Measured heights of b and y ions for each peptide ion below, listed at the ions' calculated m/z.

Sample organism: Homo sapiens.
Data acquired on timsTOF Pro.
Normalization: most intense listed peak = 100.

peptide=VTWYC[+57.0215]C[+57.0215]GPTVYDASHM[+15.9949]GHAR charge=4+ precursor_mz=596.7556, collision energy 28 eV
peak 387.203 16 [b3]
peak 440.236 16 [y4]
peak 441.704 46 [y8++]
peak 499.217 33 [y9++]
peak 550.266 29 [b4]
peak 580.749 100 [y10++]
peak 587.272 35 [y5]
peak 630.283 28 [y11++]
peak 680.807 43 [y12++]
peak 710.297 22 [b5]
peak 724.331 29 [y6]
peak 729.333 20 [y13++]
peak 757.844 4 [y14++]
peak 811.363 20 [y7]
peak 837.859 47 [y15++]
peak 870.327 31 [b6]
peak 917.875 46 [y16++]
peak 927.349 24 [b7]
peak 999.406 39 [y17++]
peak 1001.400 33 [b17++]
peak 1160.490 12 [y10]

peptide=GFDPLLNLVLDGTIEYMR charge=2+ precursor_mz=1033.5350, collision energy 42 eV
peak 417.177 47 [b4]
peak 643.345 47 [b6]
peak 757.388 100 [b7]
peak 869.419 24 [y7]
peak 870.472 47 [b8]
peak 984.445 12 [y8]
peak 1082.625 14 [b10]
peak 1097.530 45 [y9]
peak 1196.598 24 [y10]
peak 1197.651 39 [b11]
peak 1309.682 10 [y11]

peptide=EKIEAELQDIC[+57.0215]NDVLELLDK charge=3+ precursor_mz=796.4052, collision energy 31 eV
peak 262.140 41 [y2]
peak 371.229 36 [b3]
peak 375.224 47 [y3]
peak 415.255 43 [y7++]
peak 471.251 38 [b8++]
peak 472.769 8 [y8++]
peak 488.308 67 [y4]
peak 500.271 67 [b4]
peak 528.764 38 [b9++]
peak 529.790 27 [y9++]
peak 571.309 41 [b5]
peak 585.306 60 [b10++]
peak 609.805 100 [y10++]
peak 617.350 50 [y5]
peak 665.321 38 [b11++]
peak 666.347 29 [y11++]
peak 700.351 23 [b6]
peak 722.343 51 [b12++]
peak 723.861 44 [y12++]
peak 730.435 81 [y6]
peak 779.856 74 [b13++]
peak 787.890 96 [y13++]
peak 813.435 29 [b7]
peak 829.391 39 [b14++]
peak 829.503 24 [y7]
peak 844.432 33 [y14++]
peak 885.933 24 [b15++]
peak 908.953 39 [y15++]
peak 941.494 27 [b8]
peak 944.472 26 [y16++]
peak 944.530 52 [y8]
peak 950.454 58 [b16++]
peak 1006.996 23 [b17++]
peak 1056.521 35 [b9]
peak 1058.573 35 [y9]
peak 1063.538 29 [b18++]
peak 1065.535 49 [y18++]
peak 1169.605 26 [b10]
peak 1218.604 15 [y10]
peak 1329.635 15 [b11]
peak 1331.688 24 [y11]

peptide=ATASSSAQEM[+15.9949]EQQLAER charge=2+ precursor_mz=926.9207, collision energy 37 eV
peak 304.162 95 [y2]
peak 375.199 37 [y3]
peak 418.193 50 [b5]
peak 488.283 67 [y4]
peak 505.225 30 [b6]
peak 576.262 100 [b7]
peak 616.341 94 [y5]
peak 704.321 90 [b8]
peak 744.400 76 [y6]
peak 980.399 45 [b10]
peak 1020.478 79 [y8]
peak 1149.521 87 [y9]
peak 1237.500 69 [b12]
peak 1277.579 52 [y10]
peak 1348.616 63 [y11]

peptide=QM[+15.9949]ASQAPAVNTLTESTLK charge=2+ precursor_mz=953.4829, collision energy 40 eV
peak 347.138 53 [b3]
peak 361.245 77 [y3]
peak 434.170 8 [b4]
peak 577.319 50 [y5]
peak 633.266 100 [b6]
peak 678.367 30 [y6]
peak 791.451 78 [y7]
peak 892.499 48 [y8]
peak 900.424 7 [b9]
peak 1006.542 67 [y9]
peak 1105.610 37 [y10]
peak 1273.700 29 [y12]
peak 1344.737 29 [y13]

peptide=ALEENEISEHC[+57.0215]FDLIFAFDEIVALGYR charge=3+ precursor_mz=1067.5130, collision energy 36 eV
peak 338.182 44 [y2]
peak 395.204 71 [y3]
peak 508.288 100 [y4]
peak 579.325 77 [y5]
peak 678.393 73 [y6]
peak 686.299 66 [b6]
peak 700.864 74 [y12++]
peak 730.312 77 [b12++]
peak 787.825 68 [b13++]
peak 791.477 49 [y7]
peak 844.367 90 [b14++]
peak 900.909 47 [b15++]
peak 920.520 64 [y8]
peak 944.996 8 [y16++]
peak 974.443 60 [b16++]
peak 1009.962 54 [b17++]
peak 1035.547 55 [y9]
peak 1083.496 51 [b18++]
peak 1141.010 47 [b19++]
peak 1182.615 34 [y10]
peak 1205.531 66 [b20++]
peak 1253.652 39 [y11]
peak 1311.607 84 [b22++]
peak 1347.126 80 [b23++]

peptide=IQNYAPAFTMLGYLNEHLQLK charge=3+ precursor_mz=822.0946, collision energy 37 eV
peak 242.150 36 [b2]
peak 356.193 63 [b3]
peak 384.224 7 [y6++]
peak 388.255 89 [y3]
peak 501.340 45 [y4]
peak 519.256 86 [b4]
peak 590.293 76 [b5]
peak 607.830 88 [y10++]
peak 638.398 26 [y5]
peak 767.441 45 [y6]
peak 881.484 42 [y7]
peak 937.995 100 [y16++]
peak 973.514 77 [y17++]
peak 982.472 55 [b17++]
peak 994.568 59 [y8]
peak 1112.067 36 [y19++]
peak 1214.653 44 [y10]
peak 1327.737 16 [y11]

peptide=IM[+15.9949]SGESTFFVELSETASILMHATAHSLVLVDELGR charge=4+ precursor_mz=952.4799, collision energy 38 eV
peak 232.140 27 [y2]
peak 261.127 73 [b2]
peak 345.224 40 [y3]
peak 348.159 37 [b3]
peak 405.180 30 [b4]
peak 474.267 31 [y4]
peak 534.223 100 [b5]
peak 589.294 34 [y5]
peak 619.349 25 [y11++]
peak 688.362 39 [y6]
peak 722.303 59 [b7]
peak 740.910 14 [y14++]
peak 801.446 26 [y7]
peak 809.439 57 [y15++]
peak 869.371 23 [b8]
peak 874.959 44 [y16++]
peak 900.515 74 [y8]
peak 931.501 26 [y17++]
peak 988.043 41 [y18++]
peak 1013.599 4 [y9]
peak 1016.439 32 [b9]
peak 1031.559 27 [y19++]
peak 1067.078 25 [y20++]
peak 1100.631 28 [y10]
peak 1115.508 27 [b10]
peak 1117.602 39 [y21++]
peak 1182.123 39 [y22++]
peak 1225.639 11 [y23++]
peak 1237.690 17 [y11]
peak 1244.550 35 [b11]
peak 1282.181 23 [y24++]
peak 1308.727 19 [y12]
peak 1346.702 15 [y25++]
peak 1357.634 25 [b12]
peak 1409.775 45 [y13]

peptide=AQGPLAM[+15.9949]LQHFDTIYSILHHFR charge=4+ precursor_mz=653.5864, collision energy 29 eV
peak 322.187 78 [y2]
peak 459.246 81 [y3]
peak 536.788 79 [y8++]
peak 596.305 89 [y4]
peak 774.902 71 [y12++]
peak 822.473 100 [y6]
peak 843.431 56 [y13++]
peak 909.505 28 [y7]
peak 964.002 54 [y15++]

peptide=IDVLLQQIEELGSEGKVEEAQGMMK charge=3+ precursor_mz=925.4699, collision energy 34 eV
peak 278.153 14 [y2]
peak 441.271 64 [b4]
peak 554.355 59 [b5]
peak 604.294 68 [y11++]
peak 682.413 43 [b6]
peak 712.331 100 [y13++]
peak 740.842 40 [y14++]
peak 810.472 28 [b7]
peak 861.906 51 [y16++]
peak 926.427 80 [y17++]
peak 926.507 65 [b17++]
peak 982.969 44 [y18++]
peak 1046.998 57 [y19++]
peak 1111.027 29 [y20++]
peak 1167.569 41 [y21++]